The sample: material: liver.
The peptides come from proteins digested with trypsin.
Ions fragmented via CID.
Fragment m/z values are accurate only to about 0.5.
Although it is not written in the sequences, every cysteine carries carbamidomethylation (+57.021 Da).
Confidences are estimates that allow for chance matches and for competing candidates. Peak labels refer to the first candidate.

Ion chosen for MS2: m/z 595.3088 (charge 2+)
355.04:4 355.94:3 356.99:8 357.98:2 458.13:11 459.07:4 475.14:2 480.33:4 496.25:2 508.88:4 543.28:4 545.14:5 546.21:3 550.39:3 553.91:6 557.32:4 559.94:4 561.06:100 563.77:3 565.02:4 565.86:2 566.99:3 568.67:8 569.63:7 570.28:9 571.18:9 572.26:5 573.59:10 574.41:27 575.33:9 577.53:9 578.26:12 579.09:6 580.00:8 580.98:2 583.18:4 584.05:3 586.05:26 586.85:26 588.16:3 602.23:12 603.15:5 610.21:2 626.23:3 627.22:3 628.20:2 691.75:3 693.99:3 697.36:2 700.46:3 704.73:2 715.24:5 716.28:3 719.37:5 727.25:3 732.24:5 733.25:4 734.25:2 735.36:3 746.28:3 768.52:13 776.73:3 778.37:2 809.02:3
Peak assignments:
* 545.14 = y4
* 602.23 = y5 +G
* 475.14 = b4
* 588.16 = b5 +I
* 732.24 = b7 +GS
* 570.28 = b5-18
* 458.13 = y3 or b4-17
* 586.05 = p-18(2+)
* 603.15 = y5 isotope
Sequences that fit:
  QAFQIGSPWR [0.55]
Neutral mass: 1188.603 Da